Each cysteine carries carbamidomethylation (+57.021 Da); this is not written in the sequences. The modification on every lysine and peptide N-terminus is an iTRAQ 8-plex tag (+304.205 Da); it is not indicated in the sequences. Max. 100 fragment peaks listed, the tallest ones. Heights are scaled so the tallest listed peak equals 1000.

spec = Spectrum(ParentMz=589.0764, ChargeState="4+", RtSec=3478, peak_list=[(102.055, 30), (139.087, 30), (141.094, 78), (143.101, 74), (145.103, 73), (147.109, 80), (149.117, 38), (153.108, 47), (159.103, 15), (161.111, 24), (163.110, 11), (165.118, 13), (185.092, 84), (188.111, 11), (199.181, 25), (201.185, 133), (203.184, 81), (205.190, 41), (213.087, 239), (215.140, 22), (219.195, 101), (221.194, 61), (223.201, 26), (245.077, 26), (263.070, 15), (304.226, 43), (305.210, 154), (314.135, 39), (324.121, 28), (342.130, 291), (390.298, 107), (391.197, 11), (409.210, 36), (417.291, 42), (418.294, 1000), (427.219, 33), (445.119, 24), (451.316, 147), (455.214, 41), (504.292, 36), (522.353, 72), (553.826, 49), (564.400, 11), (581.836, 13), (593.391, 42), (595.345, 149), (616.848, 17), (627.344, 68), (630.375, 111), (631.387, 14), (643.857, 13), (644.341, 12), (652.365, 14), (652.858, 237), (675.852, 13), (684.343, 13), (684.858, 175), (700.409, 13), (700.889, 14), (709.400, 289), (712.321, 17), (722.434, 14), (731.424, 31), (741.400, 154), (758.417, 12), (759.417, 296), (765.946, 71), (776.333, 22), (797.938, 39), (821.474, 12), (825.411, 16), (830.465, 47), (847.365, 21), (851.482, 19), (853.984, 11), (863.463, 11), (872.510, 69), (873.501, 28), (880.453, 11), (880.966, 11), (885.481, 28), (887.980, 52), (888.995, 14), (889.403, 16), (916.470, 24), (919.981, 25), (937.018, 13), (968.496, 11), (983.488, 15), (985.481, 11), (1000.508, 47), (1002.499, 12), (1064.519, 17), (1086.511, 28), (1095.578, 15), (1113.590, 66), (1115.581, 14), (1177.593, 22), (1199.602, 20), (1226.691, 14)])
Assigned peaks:
y1 +K	451.32
y2 +A	522.35
y3 +A	593.39
y4 +E	722.43
y5 +E	851.48
y6++ +R	504.29
y7++ +V	553.83
y8++ +M[Oxidation]	627.34
y9++ +D	684.86
y10++ +I	741.40
y11++ +I	797.94
y13++ +DE	919.98
y14++ +P	968.50
b1 +I	418.29
b3 +PD	630.38
b4 +E	759.42
b5 +I	872.51
b12++	880.97
b13++ +A	916.47
y8-CH4SO++	595.35
y9-CH4SO++	652.86
y9-H2O++	675.85
y10-CH4SO++	709.40
y11-CH4SO++	765.95
y13-CH4SO++	887.98
a1	390.30
a4	731.42
int PD-CO	185.09
int PD	213.09
int DE	245.08
int DM[Oxidation]	263.07
int PDE-H2O	324.12
int PDE	342.13
int PDEI	455.21
Imm-E	102.06
tag ion	305.21
b3 M+1	631.39
b5 M+1	873.50
First choice: IPDEIIDM[Oxidation]VREEAAK (99%)
Modified residues: oxidation on M8 | Chemical formula: C88[13C]14H173N25[15N]2O33S | Calculated mass: 2352.2820 Da | Error: -2.3 ppm | Share of listed intensity explained: 70% | From protein: U6 snRNA-associated Sm-like protein LSm4 (Lsm4, A0A8I6APJ0) | Location: 70-84 | Observed mass: 2352.276 Da | Order not shown by the fragments: none

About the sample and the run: Biological source: Rattus rattus. Sample details: material: INS-1E insulinoma cells; strain: INS-1E. The protease used was trypsin. The fragmentation method was HCD, and the measurements were made on LTQ Orbitrap Velos.